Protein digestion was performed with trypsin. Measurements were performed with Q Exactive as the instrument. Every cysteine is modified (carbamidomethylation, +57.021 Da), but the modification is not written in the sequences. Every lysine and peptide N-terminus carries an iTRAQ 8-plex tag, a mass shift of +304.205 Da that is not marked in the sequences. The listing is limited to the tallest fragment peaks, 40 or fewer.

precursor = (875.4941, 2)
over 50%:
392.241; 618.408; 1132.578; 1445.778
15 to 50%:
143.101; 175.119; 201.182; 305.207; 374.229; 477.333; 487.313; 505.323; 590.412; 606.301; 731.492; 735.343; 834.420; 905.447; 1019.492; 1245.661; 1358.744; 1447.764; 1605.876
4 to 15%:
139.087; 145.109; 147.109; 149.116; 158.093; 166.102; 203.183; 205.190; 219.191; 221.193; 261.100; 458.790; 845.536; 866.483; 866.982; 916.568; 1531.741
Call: SLLINAVEASCIR (99%)
Formula: C68[13C]7H132N21[15N]O23S; Theoretical neutral mass: 1748.9762 Da; Mass error: -1.4 ppm; Bond coverage: 9 of 12; Measured neutral mass: 1748.974 Da
Fragment matches:
- 158.093: y1-NH3
- 175.119: y1
- 392.241: b1
- 477.333: a2
- 487.313: b2-H2O
- 505.323: b2
- 590.412: a3
- 606.301: y5
- 618.408: b3
- 731.492: b4
- 735.343: y6
- 834.420: y7
- 845.536: b5
- 866.483: prec-H2O 2+
- 866.982: prec-NH3 2+
- 905.447: y8
- 916.568: b6
- 1019.492: y9
- 1132.578: y10
- 1245.661: y11
- 1358.744: y12